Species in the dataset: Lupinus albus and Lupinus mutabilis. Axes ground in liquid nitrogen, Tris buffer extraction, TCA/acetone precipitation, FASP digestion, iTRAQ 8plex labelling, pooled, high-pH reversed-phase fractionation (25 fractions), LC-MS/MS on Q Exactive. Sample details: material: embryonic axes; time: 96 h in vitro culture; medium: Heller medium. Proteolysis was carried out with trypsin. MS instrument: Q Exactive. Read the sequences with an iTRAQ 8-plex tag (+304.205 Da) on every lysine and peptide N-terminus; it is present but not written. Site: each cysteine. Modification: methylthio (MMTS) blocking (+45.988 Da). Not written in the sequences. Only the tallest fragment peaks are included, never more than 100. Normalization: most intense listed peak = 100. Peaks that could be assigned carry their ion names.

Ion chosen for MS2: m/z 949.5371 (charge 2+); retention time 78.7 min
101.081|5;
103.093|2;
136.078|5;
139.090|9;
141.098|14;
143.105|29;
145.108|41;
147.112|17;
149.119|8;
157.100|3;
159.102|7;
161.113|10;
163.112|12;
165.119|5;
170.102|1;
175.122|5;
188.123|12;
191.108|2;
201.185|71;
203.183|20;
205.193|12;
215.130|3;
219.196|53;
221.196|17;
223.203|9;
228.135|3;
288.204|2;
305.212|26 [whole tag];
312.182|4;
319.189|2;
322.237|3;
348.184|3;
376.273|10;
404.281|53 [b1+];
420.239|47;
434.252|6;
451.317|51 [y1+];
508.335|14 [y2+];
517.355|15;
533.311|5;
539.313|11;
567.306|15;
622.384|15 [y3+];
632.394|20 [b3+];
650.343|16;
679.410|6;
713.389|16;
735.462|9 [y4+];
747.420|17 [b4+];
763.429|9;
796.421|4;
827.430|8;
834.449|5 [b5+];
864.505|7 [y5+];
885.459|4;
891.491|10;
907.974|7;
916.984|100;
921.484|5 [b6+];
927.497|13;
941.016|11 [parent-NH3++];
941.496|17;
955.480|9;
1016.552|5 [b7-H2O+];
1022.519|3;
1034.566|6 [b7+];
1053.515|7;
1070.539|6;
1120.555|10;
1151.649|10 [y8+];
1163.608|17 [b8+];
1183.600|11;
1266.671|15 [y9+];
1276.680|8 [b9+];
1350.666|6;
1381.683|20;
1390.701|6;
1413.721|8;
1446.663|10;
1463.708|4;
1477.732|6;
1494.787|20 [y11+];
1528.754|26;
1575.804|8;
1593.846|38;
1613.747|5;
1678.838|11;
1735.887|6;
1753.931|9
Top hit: VIDDSSLEINGK (prob. 99%)
Modified residues: only the fixed ones; Formula: C68[13C]14H140N20[15N]2O28; Cleavages seen: 10 of 11; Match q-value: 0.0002; Neutral mass: 1897.060 Da; Order taken from the database: I2-D3
Probable co-eluting peptide: DFM(ox)IQGGDFDK/2 at m/z 948.98, with b2+ 567.306, b4+ 827.430, y5+ 885.459, b5+ 955.480, y7+ 1070.539, y10+ 1477.732